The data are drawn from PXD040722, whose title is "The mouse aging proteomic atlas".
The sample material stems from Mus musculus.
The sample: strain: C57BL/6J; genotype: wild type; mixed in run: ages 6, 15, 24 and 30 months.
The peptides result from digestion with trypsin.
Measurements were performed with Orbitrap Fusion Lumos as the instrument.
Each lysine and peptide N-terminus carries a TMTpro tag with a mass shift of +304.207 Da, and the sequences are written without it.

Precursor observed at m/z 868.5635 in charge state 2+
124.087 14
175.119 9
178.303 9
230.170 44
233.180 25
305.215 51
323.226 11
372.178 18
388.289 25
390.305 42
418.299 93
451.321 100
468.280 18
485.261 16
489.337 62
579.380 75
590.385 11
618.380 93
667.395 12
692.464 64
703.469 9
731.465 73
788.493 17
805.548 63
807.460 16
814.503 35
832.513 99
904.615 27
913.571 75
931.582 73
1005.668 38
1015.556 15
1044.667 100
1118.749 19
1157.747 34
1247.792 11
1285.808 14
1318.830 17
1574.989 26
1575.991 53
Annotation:
305.215: cleaved tag
390.305: a(1)
418.299: b(1)
451.321: y(1)
489.337: b(2)
579.380: y(2)
590.385: a(3)
618.380: b(3)
692.464: y(3)
703.469: a(4)
731.465: b(4)
805.548: y(4)
814.503: b(5)-18
832.513: b(5)
904.615: y(5)
913.571: b(6)-18
931.582: b(6)
1005.668: y(6)
1044.667: b(7)
1118.749: y(7)
1157.747: b(8)
1247.792: y(8)
1285.808: b(9)
1318.830: y(9)
Sequence: LAELTVLLQK
Assignment confidence: 99%
Other candidates: none found
Molecular formula: C68[13C]14H144N14[15N]4O21
Mass error: +1.1 ppm
Bond coverage: 9 of 9
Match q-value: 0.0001
Protein: SUN domain-containing protein 1 (Sun1, Q9D666)
Residues: 508-517
Protein's organism: Mus musculus